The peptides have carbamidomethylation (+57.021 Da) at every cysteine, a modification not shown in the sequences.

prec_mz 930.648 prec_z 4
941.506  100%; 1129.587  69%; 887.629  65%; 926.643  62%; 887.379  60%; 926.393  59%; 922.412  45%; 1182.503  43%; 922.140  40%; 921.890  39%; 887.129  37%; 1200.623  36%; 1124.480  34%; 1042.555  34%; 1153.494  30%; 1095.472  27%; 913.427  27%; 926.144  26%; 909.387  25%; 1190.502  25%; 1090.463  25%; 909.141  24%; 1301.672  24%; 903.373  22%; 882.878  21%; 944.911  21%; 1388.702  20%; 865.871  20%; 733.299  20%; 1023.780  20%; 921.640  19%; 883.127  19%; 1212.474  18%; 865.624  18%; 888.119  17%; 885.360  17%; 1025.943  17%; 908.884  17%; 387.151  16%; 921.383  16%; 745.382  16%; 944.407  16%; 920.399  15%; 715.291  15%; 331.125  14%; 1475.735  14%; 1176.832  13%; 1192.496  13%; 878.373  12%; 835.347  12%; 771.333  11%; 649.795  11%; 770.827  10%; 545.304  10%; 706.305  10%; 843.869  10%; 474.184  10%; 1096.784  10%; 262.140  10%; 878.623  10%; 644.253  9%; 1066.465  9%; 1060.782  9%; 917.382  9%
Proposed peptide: SSSSSSQSSHSYKAEEYTEETEEREESTTGFDK, 90%
Theoretical neutral mass: 3718.5514 Da
Share of listed intensity explained: 49%
Protein match: Thyroid hormone receptor-associated protein 3 (THRAP3, Q9Y2W1)
Position in protein: 779-811
Explained peaks: [(887.629, "y31++++ M+2"), (926.643, "precursor-NH3++++ M+1"), (887.379, "y31++++ M+1"), (926.393, "precursor-NH3++++"), (1182.503, "y31+++"), (887.129, "y31++++"), (1124.480, "y29+++"), (1153.494, "b31+++"), (1095.472, "y28+++"), (926.144, "precursor-H2O++++"), (909.387, "y32++++ M+2"), (1190.502, "y20++"), (1090.463, "y18++"), (909.141, "y32++++ M+1"), (944.911, "y16++ M+1"), (1023.780, "y26+++"), (1212.474, "b12"), (885.360, "y15-NH3++"), (1025.943, "y17++"), (908.884, "y32++++"), (944.407, "y16++"), (331.125, "b4-H2O"), (835.347, "b16++"), (771.333, "b15++ M+1"), (649.795, "y11++"), (770.827, "b15++"), (706.305, "b14++"), (262.140, "y2"), (1066.465, "y27+++")]

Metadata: Species sampled: Homo sapiens. Sample details: strain: HEK293T; material: cells. The proteins underwent trypsin digestion. Fragmented by HCD.